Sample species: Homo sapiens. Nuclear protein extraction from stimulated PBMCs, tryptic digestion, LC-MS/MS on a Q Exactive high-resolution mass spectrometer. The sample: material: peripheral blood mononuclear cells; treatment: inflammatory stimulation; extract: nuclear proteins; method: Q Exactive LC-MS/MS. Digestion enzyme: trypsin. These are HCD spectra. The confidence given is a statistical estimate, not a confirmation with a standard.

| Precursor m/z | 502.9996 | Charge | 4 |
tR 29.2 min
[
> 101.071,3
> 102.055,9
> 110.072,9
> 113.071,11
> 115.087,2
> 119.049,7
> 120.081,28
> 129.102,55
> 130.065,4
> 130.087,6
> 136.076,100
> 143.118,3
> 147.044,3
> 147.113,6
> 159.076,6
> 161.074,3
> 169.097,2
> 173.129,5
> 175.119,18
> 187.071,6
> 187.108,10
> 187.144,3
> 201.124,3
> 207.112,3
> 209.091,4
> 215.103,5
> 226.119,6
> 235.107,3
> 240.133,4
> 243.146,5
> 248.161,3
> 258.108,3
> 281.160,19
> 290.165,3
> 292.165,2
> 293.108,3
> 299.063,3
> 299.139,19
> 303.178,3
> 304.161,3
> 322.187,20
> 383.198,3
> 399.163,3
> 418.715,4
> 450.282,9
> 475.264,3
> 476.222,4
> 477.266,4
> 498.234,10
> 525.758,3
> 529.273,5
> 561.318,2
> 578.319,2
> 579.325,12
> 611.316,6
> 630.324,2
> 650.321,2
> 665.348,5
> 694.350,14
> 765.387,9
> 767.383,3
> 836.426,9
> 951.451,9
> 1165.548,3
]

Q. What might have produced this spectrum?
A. YYKNKFDVDAADEKFR - 99%

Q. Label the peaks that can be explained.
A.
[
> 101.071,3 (none)
> 102.055,9 (immonium E)
> 110.072,9 (none)
> 113.071,11 (none)
> 115.087,2 (none)
> 119.049,7 (none)
> 120.081,28 (immonium F)
> 129.102,55 (none)
> 130.065,4 (none)
> 130.087,6 (none)
> 136.076,100 (immonium Y)
> 143.118,3 (none)
> 147.044,3 (none)
> 147.113,6 (none)
> 159.076,6 (DA-CO internal)
> 161.074,3 (none)
> 169.097,2 (none)
> 173.129,5 (none)
> 175.119,18 (y(1))
> 187.071,6 (DA internal)
> 187.108,10 (DV-CO internal)
> 187.144,3 (none)
> 201.124,3 (none)
> 207.112,3 (none)
> 209.091,4 (none)
> 215.103,5 (DV internal)
> 226.119,6 (none)
> 235.107,3 (none)
> 240.133,4 (none)
> 243.146,5 (KN internal)
> 248.161,3 (none)
> 258.108,3 (DAA internal)
> 281.160,19 (y(4)-H2O++)
> 290.165,3 (y(4)++)
> 292.165,2 (YK internal)
> 293.108,3 (none)
> 299.063,3 (none)
> 299.139,19 (a(2))
> 303.178,3 (none)
> 304.161,3 (none)
> 322.187,20 (y(2))
> 383.198,3 (y(6)++)
> 399.163,3 (none)
> 418.715,4 (y(7)++)
> 450.282,9 (y(3))
> 475.264,3 (none)
> 476.222,4 (none)
> 477.266,4 (none)
> 498.234,10 (none)
> 525.758,3 (y(9)++)
> 529.273,5 (none)
> 561.318,2 (y(4)-H2O)
> 578.319,2 (none)
> 579.325,12 (y(4))
> 611.316,6 (none)
> 630.324,2 (none)
> 650.321,2 (none)
> 665.348,5 (none)
> 694.350,14 (y(5))
> 765.387,9 (y(6))
> 767.383,3 (none)
> 836.426,9 (y(7))
> 951.451,9 (y(8))
> 1165.548,3 (y(10))
]

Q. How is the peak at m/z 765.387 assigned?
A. The ion observed at m/z 765.387 is y(6). It represents the last 6 residues (ADEKFR), charge 1+.